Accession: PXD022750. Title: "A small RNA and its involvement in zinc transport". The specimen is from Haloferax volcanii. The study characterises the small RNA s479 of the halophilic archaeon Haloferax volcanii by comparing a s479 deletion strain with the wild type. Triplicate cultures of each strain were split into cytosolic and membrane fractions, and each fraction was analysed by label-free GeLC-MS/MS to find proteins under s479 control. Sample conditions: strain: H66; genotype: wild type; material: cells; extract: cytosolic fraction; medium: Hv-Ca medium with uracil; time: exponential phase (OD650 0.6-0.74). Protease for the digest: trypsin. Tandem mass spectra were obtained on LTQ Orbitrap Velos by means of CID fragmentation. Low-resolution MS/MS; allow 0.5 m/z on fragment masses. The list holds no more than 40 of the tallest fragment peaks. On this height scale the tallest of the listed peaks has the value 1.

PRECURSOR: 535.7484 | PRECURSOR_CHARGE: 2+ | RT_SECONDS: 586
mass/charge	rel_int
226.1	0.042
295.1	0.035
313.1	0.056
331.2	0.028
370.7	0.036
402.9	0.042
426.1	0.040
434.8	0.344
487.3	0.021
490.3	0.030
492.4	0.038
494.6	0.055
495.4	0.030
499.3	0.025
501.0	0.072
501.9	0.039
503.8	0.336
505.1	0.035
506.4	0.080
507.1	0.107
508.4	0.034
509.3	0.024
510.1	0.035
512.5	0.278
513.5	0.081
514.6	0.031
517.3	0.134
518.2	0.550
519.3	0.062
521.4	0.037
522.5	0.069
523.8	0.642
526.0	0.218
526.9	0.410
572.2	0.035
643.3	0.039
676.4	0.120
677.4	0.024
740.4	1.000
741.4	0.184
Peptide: SDKPASM[Oxidation]YR, near certain
Intensity explained: 38%; Taxon: Haloferax volcanii; Observed mass: 1069.482 Da
Peak identities: 572.2 (y4), 643.3 (y5 +A), 740.4 (y6 +P), 434.8 (y7(2+) +K), 331.2 (b3 +SDK), 499.3 (b5 +PA), 526.9 (precursor-H2O(2+)), 741.4 (y6 isotope)